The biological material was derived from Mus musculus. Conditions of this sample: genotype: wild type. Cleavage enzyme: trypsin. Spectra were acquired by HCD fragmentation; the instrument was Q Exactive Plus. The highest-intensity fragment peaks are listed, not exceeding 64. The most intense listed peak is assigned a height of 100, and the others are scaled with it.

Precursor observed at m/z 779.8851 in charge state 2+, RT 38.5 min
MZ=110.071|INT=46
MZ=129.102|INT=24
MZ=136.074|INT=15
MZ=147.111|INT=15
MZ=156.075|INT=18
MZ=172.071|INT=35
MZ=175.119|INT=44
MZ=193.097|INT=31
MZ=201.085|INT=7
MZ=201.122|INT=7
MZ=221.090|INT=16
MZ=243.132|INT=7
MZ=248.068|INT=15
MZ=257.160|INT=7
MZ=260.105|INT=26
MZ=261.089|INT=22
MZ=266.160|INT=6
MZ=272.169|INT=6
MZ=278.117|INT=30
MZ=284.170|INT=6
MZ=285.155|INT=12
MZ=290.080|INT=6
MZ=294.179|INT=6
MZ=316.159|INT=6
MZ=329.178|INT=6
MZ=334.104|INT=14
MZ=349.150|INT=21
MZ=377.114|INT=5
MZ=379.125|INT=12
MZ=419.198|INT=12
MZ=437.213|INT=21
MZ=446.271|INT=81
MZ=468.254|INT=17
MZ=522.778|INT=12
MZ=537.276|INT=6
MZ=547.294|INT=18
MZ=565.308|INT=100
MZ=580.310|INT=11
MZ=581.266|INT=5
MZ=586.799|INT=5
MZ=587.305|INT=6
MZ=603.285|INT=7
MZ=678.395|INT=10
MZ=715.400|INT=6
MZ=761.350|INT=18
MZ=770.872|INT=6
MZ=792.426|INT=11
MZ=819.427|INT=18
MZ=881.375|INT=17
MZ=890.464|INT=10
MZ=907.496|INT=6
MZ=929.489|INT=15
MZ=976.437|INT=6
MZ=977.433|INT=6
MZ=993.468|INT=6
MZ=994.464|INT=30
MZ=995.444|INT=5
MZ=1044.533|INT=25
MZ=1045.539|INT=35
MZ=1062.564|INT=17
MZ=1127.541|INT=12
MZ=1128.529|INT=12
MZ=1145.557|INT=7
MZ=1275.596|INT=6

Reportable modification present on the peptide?
Yes, specifically deamidation on N6.

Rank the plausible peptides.
GNIETN[+0.9840]HNLPPSHK
Confidence in the match: high, 98%

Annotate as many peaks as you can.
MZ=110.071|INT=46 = H immonium
MZ=129.102|INT=24 = y1-H2O
MZ=136.074|INT=15 = unassigned
MZ=147.111|INT=15 = y1
MZ=156.075|INT=18 = unassigned
MZ=172.071|INT=35 = b2
MZ=175.119|INT=44 = unassigned
MZ=193.097|INT=31 = unassigned
MZ=201.085|INT=7 = unassigned
MZ=201.122|INT=7 = unassigned
MZ=221.090|INT=16 = unassigned
MZ=243.132|INT=7 = unassigned
MZ=248.068|INT=15 = unassigned
MZ=257.160|INT=7 = a3
MZ=260.105|INT=26 = unassigned
MZ=261.089|INT=22 = unassigned
MZ=266.160|INT=6 = y2-H2O
MZ=272.169|INT=6 = unassigned
MZ=278.117|INT=30 = unassigned
MZ=284.170|INT=6 = y2
MZ=285.155|INT=12 = b3
MZ=290.080|INT=6 = unassigned
MZ=294.179|INT=6 = unassigned
MZ=316.159|INT=6 = unassigned
MZ=329.178|INT=6 = unassigned
MZ=334.104|INT=14 = unassigned
MZ=349.150|INT=21 = unassigned
MZ=377.114|INT=5 = unassigned
MZ=379.125|INT=12 = unassigned
MZ=419.198|INT=12 = unassigned
MZ=437.213|INT=21 = unassigned
MZ=446.271|INT=81 = unassigned
MZ=468.254|INT=17 = y4
MZ=522.778|INT=12 = unassigned
MZ=537.276|INT=6 = unassigned
MZ=547.294|INT=18 = y5-H2O
MZ=565.308|INT=100 = y5
MZ=580.310|INT=11 = unassigned
MZ=581.266|INT=5 = unassigned
MZ=586.799|INT=5 = unassigned
MZ=587.305|INT=6 = unassigned
MZ=603.285|INT=7 = unassigned
MZ=678.395|INT=10 = y6
MZ=715.400|INT=6 = unassigned
MZ=761.350|INT=18 = unassigned
MZ=770.872|INT=6 = precursor-H2O²⁺
MZ=792.426|INT=11 = y7
MZ=819.427|INT=18 = unassigned
MZ=881.375|INT=17 = b8
MZ=890.464|INT=10 = unassigned
MZ=907.496|INT=6 = unassigned
MZ=929.489|INT=15 = y8
MZ=976.437|INT=6 = b9-H2O
MZ=977.433|INT=6 = b9-NH3
MZ=993.468|INT=6 = unassigned
MZ=994.464|INT=30 = b9
MZ=995.444|INT=5 = unassigned
MZ=1044.533|INT=25 = y9
MZ=1045.539|INT=35 = unassigned
MZ=1062.564|INT=17 = unassigned
MZ=1127.541|INT=12 = y10-H2O
MZ=1128.529|INT=12 = y10-NH3
MZ=1145.557|INT=7 = y10
MZ=1275.596|INT=6 = b12

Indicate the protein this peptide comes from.
Isocitrate dehydrogenase [NAD] subunit gamma 1, mitochondrial (Idh3g, P70404), residues 116 to 129.

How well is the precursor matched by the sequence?
We calculate m/z 779.8841, so the error is +1.3 ppm.

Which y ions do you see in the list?
y1, y2, y4, y5, y6, y7, y8, y9 and y10.